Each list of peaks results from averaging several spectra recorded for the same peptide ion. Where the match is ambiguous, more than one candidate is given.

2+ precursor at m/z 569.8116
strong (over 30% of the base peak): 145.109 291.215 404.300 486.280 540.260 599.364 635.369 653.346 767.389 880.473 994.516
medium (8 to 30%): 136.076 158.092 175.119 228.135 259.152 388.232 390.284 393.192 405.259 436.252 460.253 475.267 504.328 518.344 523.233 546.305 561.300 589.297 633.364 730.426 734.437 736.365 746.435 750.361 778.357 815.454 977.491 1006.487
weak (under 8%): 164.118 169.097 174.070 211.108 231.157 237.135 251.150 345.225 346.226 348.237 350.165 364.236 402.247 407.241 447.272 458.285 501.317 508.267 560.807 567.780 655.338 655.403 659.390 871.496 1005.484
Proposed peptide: (itraq4)-NINLFSMR 0.99
PTMs: an iTRAQ 4-plex tag on the N-terminus | Theoretical neutral mass: 1137.6086 Da | Stretches of unproven order: S6-M7
Marked peaks:
- y1, 175.119
- y3, 393.192
- y4, 540.260
- y5, 653.346
- y6, 767.389
- y7, 880.473
- b1, 259.152
- b3, 486.280
- b4, 599.364
- b5, 746.435
- y1-NH3, 158.092
- y4-NH3, 523.233
- y6-NH3, 750.361
- b6-H2O, 815.454
- a1, 231.157
- a3, 458.285
- precursor-H2O^2, 560.807
- precursor-NH3^2, 561.300
- tag ion, 145.109

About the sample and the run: The origin of the sample is Plasmodium falciparum. Which fragmentation method? HCD.